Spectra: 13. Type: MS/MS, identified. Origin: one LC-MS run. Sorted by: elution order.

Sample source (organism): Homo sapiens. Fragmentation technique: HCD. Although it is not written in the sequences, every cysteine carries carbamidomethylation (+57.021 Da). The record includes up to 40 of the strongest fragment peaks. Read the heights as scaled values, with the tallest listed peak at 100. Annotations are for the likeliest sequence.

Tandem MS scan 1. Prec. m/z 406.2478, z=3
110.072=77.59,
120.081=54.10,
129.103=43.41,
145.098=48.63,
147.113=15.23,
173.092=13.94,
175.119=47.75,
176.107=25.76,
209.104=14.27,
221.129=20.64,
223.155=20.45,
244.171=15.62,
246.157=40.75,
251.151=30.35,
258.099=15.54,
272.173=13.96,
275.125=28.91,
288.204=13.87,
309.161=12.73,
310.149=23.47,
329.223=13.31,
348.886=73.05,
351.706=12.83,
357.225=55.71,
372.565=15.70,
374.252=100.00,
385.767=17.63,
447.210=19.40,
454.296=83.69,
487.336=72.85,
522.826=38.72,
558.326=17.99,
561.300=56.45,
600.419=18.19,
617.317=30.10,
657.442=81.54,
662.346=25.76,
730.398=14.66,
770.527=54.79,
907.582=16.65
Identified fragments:
175.119  y1
246.157  y2
374.252  y3
487.336  y4
244.171  y4++
600.419  y5
657.442  y6
329.223  y6++
770.527  y7
385.767  y7++
907.582  y8
454.296  y8++
522.826  y9++
348.886  y9+++
372.565  y10+++
173.092  b2
310.149  b3
447.210  b4
617.317  b6
309.161  b6++
730.398  b7
357.225  y3-NH3
145.098  a2
209.104  internal-AH
223.155  internal-HL-CO
251.151  internal-HL
275.125  internal-HH
110.072  immonium H
Assignment: TAHHLGLLKAR
Estimated probability: 99%
Modified residues: none
Theoretical neutral mass: 1215.7200 Da
Stretches of unproven order: none

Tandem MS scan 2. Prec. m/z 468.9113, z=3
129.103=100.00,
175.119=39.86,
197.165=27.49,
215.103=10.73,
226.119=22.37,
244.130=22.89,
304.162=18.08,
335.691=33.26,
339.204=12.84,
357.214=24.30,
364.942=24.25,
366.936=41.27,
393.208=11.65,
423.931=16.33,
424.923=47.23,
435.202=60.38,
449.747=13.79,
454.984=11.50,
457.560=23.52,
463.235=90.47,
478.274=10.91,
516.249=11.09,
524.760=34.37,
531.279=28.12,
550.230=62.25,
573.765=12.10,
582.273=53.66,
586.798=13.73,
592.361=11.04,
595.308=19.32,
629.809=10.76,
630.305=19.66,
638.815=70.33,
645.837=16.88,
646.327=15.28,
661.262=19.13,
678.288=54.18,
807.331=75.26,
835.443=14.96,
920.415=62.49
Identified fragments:
175.119  y1
304.162  y2
435.202  y3
550.230  y4
678.288  y5
807.331  y6
920.415  y7
524.760  y8++
582.273  y9++
638.815  y10++
357.214  b3
661.262  y5-NH3
516.249  y8-NH3++
573.765  y9-NH3++
629.809  y10-H2O++
630.305  y10-NH3++
339.204  b3-H2O
463.235  precursor-NH3+++
244.130  internal-DK
Assignment: KIDKLEQDMER
Estimated probability: 99%
Modified residues: none
Theoretical neutral mass: 1403.7079 Da
Stretches of unproven order: none

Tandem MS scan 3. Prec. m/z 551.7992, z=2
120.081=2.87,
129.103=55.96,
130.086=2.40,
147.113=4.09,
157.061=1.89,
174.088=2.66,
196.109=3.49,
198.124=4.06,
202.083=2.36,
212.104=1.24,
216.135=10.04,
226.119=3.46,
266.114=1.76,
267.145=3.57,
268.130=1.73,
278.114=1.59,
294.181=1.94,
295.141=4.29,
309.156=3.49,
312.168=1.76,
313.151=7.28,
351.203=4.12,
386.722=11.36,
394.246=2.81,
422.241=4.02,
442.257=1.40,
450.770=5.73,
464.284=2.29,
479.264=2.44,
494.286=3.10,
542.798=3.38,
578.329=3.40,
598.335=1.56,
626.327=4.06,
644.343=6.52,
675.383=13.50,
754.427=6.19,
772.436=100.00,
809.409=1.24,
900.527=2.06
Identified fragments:
147.113  y1
294.181  y2
351.203  y3
464.284  y4
578.329  y5
675.383  y6
772.436  y7
386.722  y7++
900.527  y8
450.770  y8++
494.286  y9++
809.409  b8
129.103  y1-H2O
130.086  y1-NH3
442.257  y8-NH3++
313.151  b3-H2O
542.798  precursor-H2O++
198.124  internal-SK-H2O
212.104  internal-PN
216.135  internal-SK
309.156  internal-PPN
422.241  internal-PPNI
479.264  internal-PPNIG
626.327  internal-PPNIGF
120.081  immonium F
Assignment: N[+0.9840]SKPPNIGFK
Estimated probability: 98%
Modified residues: deamidation on N1
Theoretical neutral mass: 1101.5819 Da
Stretches of unproven order: none

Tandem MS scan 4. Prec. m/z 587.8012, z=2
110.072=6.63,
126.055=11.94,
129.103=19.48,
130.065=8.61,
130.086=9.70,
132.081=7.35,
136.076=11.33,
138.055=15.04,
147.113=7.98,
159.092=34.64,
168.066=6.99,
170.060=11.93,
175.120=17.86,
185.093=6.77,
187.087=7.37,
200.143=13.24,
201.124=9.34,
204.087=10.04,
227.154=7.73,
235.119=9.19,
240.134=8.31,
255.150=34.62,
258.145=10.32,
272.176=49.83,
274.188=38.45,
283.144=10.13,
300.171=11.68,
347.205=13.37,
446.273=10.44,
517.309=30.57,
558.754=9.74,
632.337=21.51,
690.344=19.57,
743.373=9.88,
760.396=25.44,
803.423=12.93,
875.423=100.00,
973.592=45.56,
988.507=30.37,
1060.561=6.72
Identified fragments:
175.120  y1
347.205  y3
446.273  y4
517.309  y5
632.337  y6
760.396  y7
875.423  y8
988.507  y9
300.171  b2
743.373  y7-NH3
272.176  a2
201.124  internal-VT
159.092  immonium W
Assignment: WLDQDAVTAR
Estimated probability: 90%
Modified residues: none
Theoretical neutral mass: 1173.5778 Da
Stretches of unproven order: T8-A9

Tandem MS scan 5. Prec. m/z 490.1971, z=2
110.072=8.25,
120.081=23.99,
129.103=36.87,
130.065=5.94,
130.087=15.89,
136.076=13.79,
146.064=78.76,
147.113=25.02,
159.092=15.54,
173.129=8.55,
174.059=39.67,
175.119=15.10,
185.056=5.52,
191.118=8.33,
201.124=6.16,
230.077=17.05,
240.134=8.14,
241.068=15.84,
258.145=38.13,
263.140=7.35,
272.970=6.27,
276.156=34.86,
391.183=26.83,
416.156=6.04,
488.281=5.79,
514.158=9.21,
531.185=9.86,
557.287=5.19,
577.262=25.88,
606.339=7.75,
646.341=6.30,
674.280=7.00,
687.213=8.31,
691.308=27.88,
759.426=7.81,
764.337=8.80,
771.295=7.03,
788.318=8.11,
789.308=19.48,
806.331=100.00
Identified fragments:
147.113  y1
276.156  y2
391.183  y3
577.262  y4
691.308  y5
806.331  y6
174.059  b1
129.103  y1-H2O
130.087  y1-NH3
258.145  y2-H2O
674.280  y5-NH3
788.318  y6-H2O
789.308  y6-NH3
687.213  b5-NH3
146.064  a1
230.077  internal-DN
416.156  internal-DNW
531.185  internal-DNWD
159.092  immonium W
Assignment: [+42.0106]-MDNWDEK
Estimated probability: 99%
Modified residues: acetylation on the N-terminus
Theoretical neutral mass: 978.3753 Da
Stretches of unproven order: none

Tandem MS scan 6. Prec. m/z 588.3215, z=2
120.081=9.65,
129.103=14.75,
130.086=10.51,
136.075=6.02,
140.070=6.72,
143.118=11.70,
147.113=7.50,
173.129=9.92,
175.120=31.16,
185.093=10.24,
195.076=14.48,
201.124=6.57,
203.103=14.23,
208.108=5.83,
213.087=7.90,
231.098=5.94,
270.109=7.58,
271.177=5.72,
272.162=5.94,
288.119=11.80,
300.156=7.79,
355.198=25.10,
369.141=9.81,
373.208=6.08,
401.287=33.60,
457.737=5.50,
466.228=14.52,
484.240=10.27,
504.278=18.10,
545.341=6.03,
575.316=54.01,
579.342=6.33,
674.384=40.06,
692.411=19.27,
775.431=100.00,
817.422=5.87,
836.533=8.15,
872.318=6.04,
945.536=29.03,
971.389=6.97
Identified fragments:
175.120  y1
504.278  y4
575.316  y5
674.384  y6
775.431  y7
945.536  y9
231.098  b2
288.119  b3
213.087  b2-H2O
270.109  b3-H2O
484.240  b5-H2O
203.103  a2
173.129  internal-TV-CO
201.124  internal-TV
272.162  internal-TGI
373.208  internal-TGIT
Assignment: ETGITVASLER
Estimated probability: 99%
Modified residues: none
Theoretical neutral mass: 1174.6194 Da
Stretches of unproven order: E1-T2, S8-E10

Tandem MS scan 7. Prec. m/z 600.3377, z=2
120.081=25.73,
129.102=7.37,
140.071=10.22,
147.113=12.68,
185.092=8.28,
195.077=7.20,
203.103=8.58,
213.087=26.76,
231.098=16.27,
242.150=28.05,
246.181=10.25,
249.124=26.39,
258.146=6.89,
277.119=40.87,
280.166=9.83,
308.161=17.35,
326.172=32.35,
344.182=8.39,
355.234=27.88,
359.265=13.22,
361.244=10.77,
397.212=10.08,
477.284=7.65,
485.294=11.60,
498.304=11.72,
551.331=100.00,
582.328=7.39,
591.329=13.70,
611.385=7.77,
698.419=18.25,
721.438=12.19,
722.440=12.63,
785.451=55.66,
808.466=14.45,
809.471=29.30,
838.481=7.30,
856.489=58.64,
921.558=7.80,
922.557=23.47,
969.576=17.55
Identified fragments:
147.113  y1
361.244  y3
498.304  y4
611.385  y5
698.419  y6
785.451  y7
856.489  y8
969.576  y9
485.294  y9++
231.098  b2
344.182  b3
129.102  y1-H2O
838.481  y8-H2O
213.087  b2-H2O
326.172  b3-H2O
397.212  b4-H2O
203.103  a2
591.329  precursor-H2O++
Assignment: ETLASSLHTLK
Estimated probability: 99%
Modified residues: none
Theoretical neutral mass: 1198.6558 Da
Stretches of unproven order: E1-T2, T9-L10

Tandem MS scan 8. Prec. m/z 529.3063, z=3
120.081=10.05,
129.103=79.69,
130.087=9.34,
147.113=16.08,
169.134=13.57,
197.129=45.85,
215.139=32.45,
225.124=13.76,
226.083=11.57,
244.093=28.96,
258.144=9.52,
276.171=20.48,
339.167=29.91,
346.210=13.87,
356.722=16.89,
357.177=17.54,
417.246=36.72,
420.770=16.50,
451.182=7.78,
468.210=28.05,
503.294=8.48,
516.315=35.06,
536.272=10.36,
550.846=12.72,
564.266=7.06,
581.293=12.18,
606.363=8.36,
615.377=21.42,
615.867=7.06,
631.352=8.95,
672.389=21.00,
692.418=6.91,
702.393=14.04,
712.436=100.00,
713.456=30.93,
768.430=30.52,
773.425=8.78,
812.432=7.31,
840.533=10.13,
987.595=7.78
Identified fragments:
147.113  y1
346.210  y3
417.246  y4
516.315  y5
615.377  y6
712.436  y7
356.722  y7++
840.533  y8
420.770  y8++
987.595  y9
550.846  y10++
672.389  y12++
357.177  b3
129.103  y1-H2O
130.087  y1-NH3
258.144  y2-NH3
606.363  y11-H2O++
225.124  b2-H2O
339.167  b3-H2O
468.210  b4-H2O
581.293  b5-H2O
215.139  a2
169.134  internal-PV-CO
197.129  internal-PV
226.083  internal-NE-H2O
244.093  internal-NE
276.171  internal-FK
120.081  immonium F
Assignment: ELNELFKPVVAAQK
Estimated probability: 99%
Modified residues: none
Theoretical neutral mass: 1584.8875 Da
Stretches of unproven order: E1-L2, A12-Q13

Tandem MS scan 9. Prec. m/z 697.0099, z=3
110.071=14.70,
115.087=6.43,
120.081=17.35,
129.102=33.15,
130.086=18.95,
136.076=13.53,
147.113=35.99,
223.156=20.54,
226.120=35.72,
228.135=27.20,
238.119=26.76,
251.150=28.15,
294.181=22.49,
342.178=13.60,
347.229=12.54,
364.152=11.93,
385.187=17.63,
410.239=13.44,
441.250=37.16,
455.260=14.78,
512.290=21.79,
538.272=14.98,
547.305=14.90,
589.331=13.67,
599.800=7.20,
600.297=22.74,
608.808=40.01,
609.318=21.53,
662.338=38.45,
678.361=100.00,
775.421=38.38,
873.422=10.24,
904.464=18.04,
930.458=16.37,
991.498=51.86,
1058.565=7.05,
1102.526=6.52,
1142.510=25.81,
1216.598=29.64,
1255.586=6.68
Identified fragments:
147.113  y1
347.229  y3
547.305  y5
662.338  y6
775.421  y7
904.464  y8
991.498  y9
1216.598  y11
608.808  y11++
873.422  b8
129.102  y1-H2O
130.086  y1-NH3
1102.526  y10-NH3
599.800  y11-H2O++
600.297  y11-NH3++
Assignment: [+42.0106]-GINLTATCPQSELDAETVK
Estimated probability: 90%
Modified residues: acetylation on the N-terminus
Theoretical neutral mass: 2088.0045 Da
Stretches of unproven order: G1-C8, P9-Q10, A15-E16, T17-V18

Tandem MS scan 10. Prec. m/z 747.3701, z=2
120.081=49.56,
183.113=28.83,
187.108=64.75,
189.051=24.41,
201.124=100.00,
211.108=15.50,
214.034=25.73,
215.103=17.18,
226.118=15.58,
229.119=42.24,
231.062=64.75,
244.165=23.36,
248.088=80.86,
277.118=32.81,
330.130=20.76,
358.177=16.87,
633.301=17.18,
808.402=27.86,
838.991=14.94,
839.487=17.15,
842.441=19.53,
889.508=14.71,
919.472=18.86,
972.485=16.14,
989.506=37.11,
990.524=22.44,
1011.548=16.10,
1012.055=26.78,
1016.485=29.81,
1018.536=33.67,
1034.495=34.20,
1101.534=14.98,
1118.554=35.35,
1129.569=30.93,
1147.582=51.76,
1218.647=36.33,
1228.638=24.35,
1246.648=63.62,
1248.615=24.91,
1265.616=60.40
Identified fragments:
248.088  y2
842.441  y7
989.506  y8
1118.554  y9
1265.616  y10
229.119  b2
808.402  b6
1034.495  b8
1147.582  b9
1246.648  b10
231.062  y2-NH3
330.130  y3-NH3
972.485  y8-NH3
211.108  b2-H2O
358.177  b3-H2O
1016.485  b8-H2O
1129.569  b9-H2O
1228.638  b10-H2O
201.124  a2
1218.647  a10
277.118  internal-FE
120.081  immonium F
Assignment: EVFEFRPELVND
Estimated probability: 99%
Modified residues: none
Theoretical neutral mass: 1492.7198 Da
Stretches of unproven order: E1-V2, P7-E8, N11-D12

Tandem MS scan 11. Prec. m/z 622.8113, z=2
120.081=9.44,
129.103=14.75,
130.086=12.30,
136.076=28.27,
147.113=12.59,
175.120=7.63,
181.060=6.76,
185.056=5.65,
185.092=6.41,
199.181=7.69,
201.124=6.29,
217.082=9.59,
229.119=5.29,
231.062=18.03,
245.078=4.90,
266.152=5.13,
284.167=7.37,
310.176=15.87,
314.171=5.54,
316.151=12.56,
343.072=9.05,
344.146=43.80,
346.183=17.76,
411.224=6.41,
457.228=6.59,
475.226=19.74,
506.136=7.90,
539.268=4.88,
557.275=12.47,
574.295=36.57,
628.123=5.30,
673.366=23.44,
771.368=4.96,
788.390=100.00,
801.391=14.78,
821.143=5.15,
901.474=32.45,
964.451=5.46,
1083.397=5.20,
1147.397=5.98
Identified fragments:
175.120  y1
346.183  y3
475.226  y4
574.295  y5
673.366  y6
788.390  y7
901.474  y8
231.062  b2
344.146  b3
457.228  b4
557.275  y5-NH3
771.368  y7-NH3
316.151  a3
201.124  internal-DL-CO
229.119  internal-DL
314.171  internal-DVV
Assignment: DDLIDVVEGNR
Estimated probability: 99%
Modified residues: none
Theoretical neutral mass: 1243.6044 Da
Stretches of unproven order: G9-N10

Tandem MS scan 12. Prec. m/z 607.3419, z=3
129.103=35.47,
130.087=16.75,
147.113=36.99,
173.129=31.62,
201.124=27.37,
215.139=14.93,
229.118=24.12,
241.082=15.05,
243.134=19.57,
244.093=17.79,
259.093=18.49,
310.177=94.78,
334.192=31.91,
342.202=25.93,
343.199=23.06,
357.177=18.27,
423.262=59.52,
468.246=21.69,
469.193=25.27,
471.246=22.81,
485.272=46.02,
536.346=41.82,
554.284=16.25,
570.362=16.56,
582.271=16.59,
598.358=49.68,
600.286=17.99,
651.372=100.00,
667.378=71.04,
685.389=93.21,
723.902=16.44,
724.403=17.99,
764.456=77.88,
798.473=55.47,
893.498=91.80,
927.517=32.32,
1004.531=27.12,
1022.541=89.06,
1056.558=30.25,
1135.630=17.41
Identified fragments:
147.113  y1
310.177  y2
423.262  y3
536.346  y4
651.372  y5
764.456  y6
893.498  y7
1022.541  y8
1135.630  y9
485.272  b4
598.358  b5
685.389  b6
343.199  b6++
798.473  b7
927.517  b8
1056.558  b9
129.103  y1-H2O
130.087  y1-NH3
1004.531  y8-H2O
468.246  b4-NH3
667.378  b6-H2O
334.192  b6-H2O++
570.362  a5
173.129  internal-IS-CO
201.124  internal-IS
215.139  internal-IE-CO
229.118  internal-ID
241.082  internal-EE-H2O
243.134  internal-IE
244.093  internal-DQ
259.093  internal-EE
342.202  internal-LDI
357.177  internal-IDQ
471.246  internal-ELDI
Assignment: KIDQISIEELDIIYK
Estimated probability: 99%
Modified residues: none
Theoretical neutral mass: 1818.9979 Da
Stretches of unproven order: K1-Q4

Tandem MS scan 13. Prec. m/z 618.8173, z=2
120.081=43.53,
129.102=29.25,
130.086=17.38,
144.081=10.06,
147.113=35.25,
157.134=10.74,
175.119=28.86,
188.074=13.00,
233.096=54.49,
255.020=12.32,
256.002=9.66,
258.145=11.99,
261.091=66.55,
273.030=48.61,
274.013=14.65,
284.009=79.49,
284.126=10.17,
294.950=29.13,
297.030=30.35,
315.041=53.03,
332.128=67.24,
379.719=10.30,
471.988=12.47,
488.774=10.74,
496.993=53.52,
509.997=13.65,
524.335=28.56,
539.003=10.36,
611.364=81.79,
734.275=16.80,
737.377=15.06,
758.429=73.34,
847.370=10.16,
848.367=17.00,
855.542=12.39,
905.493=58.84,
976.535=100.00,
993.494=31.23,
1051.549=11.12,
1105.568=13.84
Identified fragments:
175.119  y1
524.335  y4
611.364  y5
758.429  y6
379.719  y6++
905.493  y7
976.535  y8
488.774  y8++
1105.568  y9
261.091  b2
332.128  b3
233.096  a2
120.081  immonium F
Assignment: MEAFFSHVLR
Estimated probability: 99%
Modified residues: none
Theoretical neutral mass: 1235.6121 Da
Stretches of unproven order: H7-L9